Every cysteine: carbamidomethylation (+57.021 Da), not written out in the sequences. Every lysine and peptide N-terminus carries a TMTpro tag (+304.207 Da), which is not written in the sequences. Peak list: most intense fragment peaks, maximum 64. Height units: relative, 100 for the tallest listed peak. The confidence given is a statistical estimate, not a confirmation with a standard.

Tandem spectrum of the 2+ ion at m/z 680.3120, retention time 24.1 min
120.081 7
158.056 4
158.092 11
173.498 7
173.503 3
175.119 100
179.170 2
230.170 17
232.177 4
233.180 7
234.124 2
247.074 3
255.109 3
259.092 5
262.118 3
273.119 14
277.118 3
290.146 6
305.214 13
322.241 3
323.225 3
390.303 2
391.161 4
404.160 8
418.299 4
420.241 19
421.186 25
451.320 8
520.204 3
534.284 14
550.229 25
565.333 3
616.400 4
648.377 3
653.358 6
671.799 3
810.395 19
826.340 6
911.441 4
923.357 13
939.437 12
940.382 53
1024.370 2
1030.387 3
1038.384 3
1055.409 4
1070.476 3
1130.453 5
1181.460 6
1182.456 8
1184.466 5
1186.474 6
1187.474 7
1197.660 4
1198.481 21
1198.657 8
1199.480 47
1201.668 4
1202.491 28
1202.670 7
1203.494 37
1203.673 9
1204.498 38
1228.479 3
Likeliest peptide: DNFEEMDR
Posterior probability: 99%
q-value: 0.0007
Peaks accounted for: 175.12 [y1] | 290.15 [y2] | 421.19 [y3] | 550.23 [y4] | 826.34 [y6] | 940.38 [y7] | 420.24 [b1] | 534.28 [b2] | 810.40 [b4] | 939.44 [b5] | 1070.48 [b6] | 158.09 [y1-NH3] | 273.12 [y2-NH3] | 404.16 [y3-NH3] | 923.36 [y7-NH3] | 653.36 [a3] | 911.44 [a5] | 671.80 [precursor-NH3²⁺] | 234.12 [int NF-CO] | 247.07 [int MD] | 259.09 [int EE] | 262.12 [int NF] | 277.12 [int FE] | 391.16 [int NFE] | 520.20 [int NFEE] | 120.08 [immonium F] | 305.21 [intact tag]

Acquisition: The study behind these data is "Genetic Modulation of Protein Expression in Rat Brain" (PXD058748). The sample derives from Rattus norvegicus. Recorded for this sample: material: whole brain. Cleavage enzyme: trypsin. The spectra come from Orbitrap Fusion, and fragmentation was by HCD.